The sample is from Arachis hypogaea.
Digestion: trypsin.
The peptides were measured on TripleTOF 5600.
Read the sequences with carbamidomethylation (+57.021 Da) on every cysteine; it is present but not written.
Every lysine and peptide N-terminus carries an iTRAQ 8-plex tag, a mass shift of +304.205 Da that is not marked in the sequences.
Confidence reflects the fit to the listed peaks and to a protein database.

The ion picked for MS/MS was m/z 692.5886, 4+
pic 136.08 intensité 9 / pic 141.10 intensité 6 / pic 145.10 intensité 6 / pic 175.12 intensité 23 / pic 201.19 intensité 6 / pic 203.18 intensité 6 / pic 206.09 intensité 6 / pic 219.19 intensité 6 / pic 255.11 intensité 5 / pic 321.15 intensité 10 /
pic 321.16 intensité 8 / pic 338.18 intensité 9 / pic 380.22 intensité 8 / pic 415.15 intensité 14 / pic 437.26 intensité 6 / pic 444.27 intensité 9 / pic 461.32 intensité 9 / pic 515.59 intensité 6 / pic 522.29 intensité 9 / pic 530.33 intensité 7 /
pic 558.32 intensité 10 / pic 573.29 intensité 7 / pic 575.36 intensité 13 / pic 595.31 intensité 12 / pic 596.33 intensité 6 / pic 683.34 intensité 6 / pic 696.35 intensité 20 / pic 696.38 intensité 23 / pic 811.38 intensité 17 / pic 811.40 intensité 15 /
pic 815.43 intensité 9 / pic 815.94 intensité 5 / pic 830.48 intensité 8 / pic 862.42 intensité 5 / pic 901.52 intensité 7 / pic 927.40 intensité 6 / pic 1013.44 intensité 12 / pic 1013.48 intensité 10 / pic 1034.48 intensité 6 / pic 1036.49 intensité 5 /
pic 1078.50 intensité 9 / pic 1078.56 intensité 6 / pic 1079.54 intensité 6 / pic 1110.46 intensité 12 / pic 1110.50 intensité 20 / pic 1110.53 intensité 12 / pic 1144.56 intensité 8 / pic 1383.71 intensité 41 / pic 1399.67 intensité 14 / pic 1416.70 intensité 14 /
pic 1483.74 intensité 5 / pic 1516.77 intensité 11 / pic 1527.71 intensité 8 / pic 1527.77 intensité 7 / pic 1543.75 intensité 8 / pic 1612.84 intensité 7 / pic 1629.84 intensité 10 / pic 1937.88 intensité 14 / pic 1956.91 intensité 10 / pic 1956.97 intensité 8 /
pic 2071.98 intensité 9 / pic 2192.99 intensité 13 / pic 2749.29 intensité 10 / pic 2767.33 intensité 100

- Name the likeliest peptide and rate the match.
  - RNPSAAEDRDQLPSDDTGTVYR (99%)

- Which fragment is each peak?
  - y1, 175.12
- y6, 696.38
- y10, 1110.50
- y7, 811.40
- b10-NH3, 1399.67
- b10, 1416.70
- internal PSDD, 415.15
- y17, 1937.88
- y20, 2192.99
- b2, 575.36
- y5, 595.31
- y9, 1013.44
- b2-NH3, 558.32
- immonium Y, 136.08
- b1, 461.32
- b17-NH3^2+, 1078.50
- y2, 338.18
- b16, 2071.98
- b5, 830.48
- b4^2+, 380.22
- b15, 1956.97
- b6, 901.52
- b8^2+, 573.29
- b11-NH3, 1527.77
- b11^3+, 515.59
- y3, 437.26
- b16^2+, 1036.49

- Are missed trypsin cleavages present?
  Missed after R1 and R9; count 2.

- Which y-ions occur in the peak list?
  y1, y2, y3, y5, y6, y7, y9, y10, y17 and y20.

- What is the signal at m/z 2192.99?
  m/z 2192.99 is labelled y20, which refers to the last 20 residues (PSAAEDRDQLPSDDTGTVYR), charge 1+.

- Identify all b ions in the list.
  b1, b2, b4, b5, b6, b8, b10, b11, b15 and b16.